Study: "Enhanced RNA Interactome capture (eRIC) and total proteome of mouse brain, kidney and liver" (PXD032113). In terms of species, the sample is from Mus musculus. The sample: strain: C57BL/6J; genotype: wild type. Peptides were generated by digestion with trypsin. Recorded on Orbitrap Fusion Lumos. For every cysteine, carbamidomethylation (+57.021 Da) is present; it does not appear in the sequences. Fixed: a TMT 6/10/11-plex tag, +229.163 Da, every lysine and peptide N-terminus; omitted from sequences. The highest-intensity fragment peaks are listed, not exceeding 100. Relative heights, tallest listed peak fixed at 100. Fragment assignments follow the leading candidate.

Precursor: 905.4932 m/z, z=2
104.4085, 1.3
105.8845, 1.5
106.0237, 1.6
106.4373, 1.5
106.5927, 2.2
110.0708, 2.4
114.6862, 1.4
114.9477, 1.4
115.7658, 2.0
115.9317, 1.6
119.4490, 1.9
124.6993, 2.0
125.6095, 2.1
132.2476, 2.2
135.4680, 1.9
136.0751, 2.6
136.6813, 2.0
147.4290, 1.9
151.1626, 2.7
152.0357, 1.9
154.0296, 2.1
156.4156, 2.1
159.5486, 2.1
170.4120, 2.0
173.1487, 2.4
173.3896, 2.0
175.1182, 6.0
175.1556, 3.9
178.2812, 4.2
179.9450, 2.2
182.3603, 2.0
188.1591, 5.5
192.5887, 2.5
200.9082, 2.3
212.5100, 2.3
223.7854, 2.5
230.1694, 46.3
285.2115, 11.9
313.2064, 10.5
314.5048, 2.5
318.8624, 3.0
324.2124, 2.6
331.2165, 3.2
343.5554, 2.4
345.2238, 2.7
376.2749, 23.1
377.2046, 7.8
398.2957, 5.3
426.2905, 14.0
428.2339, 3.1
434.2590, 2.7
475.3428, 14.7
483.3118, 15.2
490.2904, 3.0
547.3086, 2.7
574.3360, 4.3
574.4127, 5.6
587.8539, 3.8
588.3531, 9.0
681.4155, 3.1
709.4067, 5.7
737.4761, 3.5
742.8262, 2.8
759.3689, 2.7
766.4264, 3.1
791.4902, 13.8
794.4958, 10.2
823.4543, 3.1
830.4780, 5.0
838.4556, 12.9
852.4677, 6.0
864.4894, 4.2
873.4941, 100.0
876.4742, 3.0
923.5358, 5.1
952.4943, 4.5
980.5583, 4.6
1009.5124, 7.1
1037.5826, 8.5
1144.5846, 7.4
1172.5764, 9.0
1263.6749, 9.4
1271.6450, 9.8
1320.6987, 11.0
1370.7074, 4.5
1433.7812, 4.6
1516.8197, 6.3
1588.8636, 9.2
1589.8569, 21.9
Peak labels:
- y_1 +K, 376.2749
- y_2 +V, 475.3428
- y_3 +V, 574.4127
- y_4 +Y, 737.4761
- y_5 +G, 794.4958
- y_6 +E, 923.5358
- y_7 +G, 980.5583
- y_8 +G, 1037.5826
- y_10 +PE, 1263.6749
- y_11 +G, 1320.6987
- y_12 +L, 1433.7812
- b_1 +M[Oxidation], 377.2046
- b_2 +L, 490.2904
- b_3 +G, 547.3086
- b_2-64, 426.2905
- b_3-64, 483.3118
- b_5-64, 709.4067
- b_6-64, 766.4264
- b_7-64, 823.4543
- b_8-64, 952.4943
- b_9-64, 1009.5124
- b_10-64, 1172.5764
- b_11-64, 1271.6450
- b_12-64, 1370.7074
- parent-64(2+), 873.4941
- imm. Y, 136.0751
- whole tag, 230.1694
Candidates:
- M[Oxidation]LGPEGGEGYVVK	confident
Precursor mass error: -1.6 ppm
Share of listed intensity explained: 58%
Bond coverage: 11 of 12
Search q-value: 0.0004
From protein: Heterogeneous nuclear ribonucleoprotein F (Hnrnpf, Q9Z2X1)
Position in protein: 2-14